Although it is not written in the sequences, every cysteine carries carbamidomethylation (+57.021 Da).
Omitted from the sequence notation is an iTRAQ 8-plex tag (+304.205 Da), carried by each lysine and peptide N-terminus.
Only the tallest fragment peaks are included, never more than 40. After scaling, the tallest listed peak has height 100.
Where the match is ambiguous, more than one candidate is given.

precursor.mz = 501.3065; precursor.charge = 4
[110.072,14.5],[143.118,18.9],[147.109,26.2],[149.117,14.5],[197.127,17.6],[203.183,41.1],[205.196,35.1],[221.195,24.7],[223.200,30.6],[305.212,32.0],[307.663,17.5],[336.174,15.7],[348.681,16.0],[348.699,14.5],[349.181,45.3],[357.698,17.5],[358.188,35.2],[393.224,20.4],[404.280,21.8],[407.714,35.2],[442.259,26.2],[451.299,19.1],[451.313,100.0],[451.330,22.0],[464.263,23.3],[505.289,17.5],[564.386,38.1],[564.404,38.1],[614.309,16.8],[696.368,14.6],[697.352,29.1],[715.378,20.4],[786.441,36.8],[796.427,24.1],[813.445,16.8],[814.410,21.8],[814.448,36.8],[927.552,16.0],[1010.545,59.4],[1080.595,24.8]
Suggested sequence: HGNTVLTALGGILK (fairly confident)
Chemical formula: C76[13C]14H156N24[15N]2O24; Bond coverage: 4 of 13; Taxon: Felis catus; Measured neutral mass: 2001.197 Da; Order not fixed by the main ion series: H1-T4, L6-I12
Interpreted peaks: 451.313: y1; 564.404: y2; 357.698: b4++; 813.445: b5; 696.368: b4-H2O; 697.352: b4-NH3; 349.181: b4-NH3++; 796.427: b5-NH3; 1010.545: b7-NH3; 505.289: b7-H2O++; 1080.595: b8-H2O; 110.072: imm H; 305.212: intact tag

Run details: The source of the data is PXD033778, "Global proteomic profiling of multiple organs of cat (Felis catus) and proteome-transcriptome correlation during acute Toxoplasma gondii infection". The sample originates from Felis catus. Sample conditions: time: 7 days post-infection. Enzymatic digestion was performed using trypsin. Instrument for these spectra: TripleTOF 5600.